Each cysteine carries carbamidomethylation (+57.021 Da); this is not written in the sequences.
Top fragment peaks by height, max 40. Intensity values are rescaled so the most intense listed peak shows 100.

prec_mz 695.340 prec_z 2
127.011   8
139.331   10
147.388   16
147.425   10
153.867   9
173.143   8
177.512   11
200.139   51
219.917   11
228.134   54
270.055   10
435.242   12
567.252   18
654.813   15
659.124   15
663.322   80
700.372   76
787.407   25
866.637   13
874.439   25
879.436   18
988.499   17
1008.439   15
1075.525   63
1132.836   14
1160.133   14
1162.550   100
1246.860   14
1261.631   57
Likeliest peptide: NLSSNSSPVNNTR (0.99)
Modified residues: none | Explained intensity: 52% | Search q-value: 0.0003 | Protein match: Nibrin (LOC113492170, A0A7E5VAK5) | Species: Trichoplusia ni | Neutral mass: 1388.665 Da
Ions assigned:
127.011   8 = ?
139.331   10 = ?
147.388   16 = ?
147.425   10 = ?
153.867   9 = ?
173.143   8 = ?
177.512   11 = ?
200.139   51 = a2
219.917   11 = ?
228.134   54 = b2
270.055   10 = ?
435.242   12 = ?
567.252   18 = ?
654.813   15 = ?
659.124   15 = ?
663.322   80 = ?
700.372   76 = y6
787.407   25 = y7
866.637   13 = ?
874.439   25 = y8
879.436   18 = ?
988.499   17 = y9
1008.439   15 = ?
1075.525   63 = y10
1132.836   14 = ?
1160.133   14 = ?
1162.550   100 = y11
1246.860   14 = ?
1261.631   57 = ?

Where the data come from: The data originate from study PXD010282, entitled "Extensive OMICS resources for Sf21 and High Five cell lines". Organisms in this study: Spodoptera frugiperda and Trichoplusia ni. Enzyme used for proteolysis: trypsin. These are deconvoluted peaks, so an ion of higher charge, the precursor included, can appear at its 1+ m/z.